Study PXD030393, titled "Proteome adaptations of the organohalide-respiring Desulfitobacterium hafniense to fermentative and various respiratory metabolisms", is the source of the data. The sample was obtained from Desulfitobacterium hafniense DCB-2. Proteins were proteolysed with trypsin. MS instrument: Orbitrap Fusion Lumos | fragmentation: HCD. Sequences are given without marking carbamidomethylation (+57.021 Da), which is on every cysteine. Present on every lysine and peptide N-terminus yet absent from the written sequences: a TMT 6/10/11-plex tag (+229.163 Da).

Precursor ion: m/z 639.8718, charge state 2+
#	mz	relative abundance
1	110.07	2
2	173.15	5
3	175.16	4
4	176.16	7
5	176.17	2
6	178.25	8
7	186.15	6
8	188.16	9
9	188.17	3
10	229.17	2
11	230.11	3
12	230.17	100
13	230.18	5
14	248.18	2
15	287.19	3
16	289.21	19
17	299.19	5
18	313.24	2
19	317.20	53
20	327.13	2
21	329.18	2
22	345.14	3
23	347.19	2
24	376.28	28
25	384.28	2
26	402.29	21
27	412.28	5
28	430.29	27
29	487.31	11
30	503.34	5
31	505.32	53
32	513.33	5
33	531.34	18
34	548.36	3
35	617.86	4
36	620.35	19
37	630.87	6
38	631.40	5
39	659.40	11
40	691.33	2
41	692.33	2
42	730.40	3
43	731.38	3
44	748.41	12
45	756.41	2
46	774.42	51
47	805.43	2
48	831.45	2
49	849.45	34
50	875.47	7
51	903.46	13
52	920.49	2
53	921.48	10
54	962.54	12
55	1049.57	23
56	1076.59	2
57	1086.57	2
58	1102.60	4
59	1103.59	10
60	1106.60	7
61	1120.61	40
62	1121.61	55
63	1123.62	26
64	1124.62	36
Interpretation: SITQDEK
Assignment confidence: 0.99
Runners-up: nothing close
Mods: only the fixed ones | Theoretical neutral mass: 1277.7233 Da | Backbone bonds with an ion: 6 of 6 | Protein: CoA-substrate-specific enzyme activase (Dhaf_2933, B8FYN3) | Position in protein: 277-283 | Species: Desulfitobacterium hafniense | Observed mass: 1277.729 Da | Cleavage: one end was not made by the enzyme | Order not shown by the fragments: none
Fragment ions: internal-TQ (230.11), whole tag (230.17), a1 (289.21), b1 (317.20), internal-TQD-18 (327.13), internal-TQD (345.14), y1 (376.28), a2 (402.29), b2-18 (412.28), b2 (430.29), y2-18 (487.31), a3 (503.34), y2 (505.32), b3-18 (513.33), b3 (531.34), y3 (620.35), precursor-18^2+ (630.87), a4 (631.40), b4 (659.40), y4-18 (730.40), y4-17 (731.38), y4 (748.41), b5-18 (756.41), b5 (774.42), y5-18 (831.45), y5 (849.45), a6 (875.47), b6 (903.46), y6 (962.54)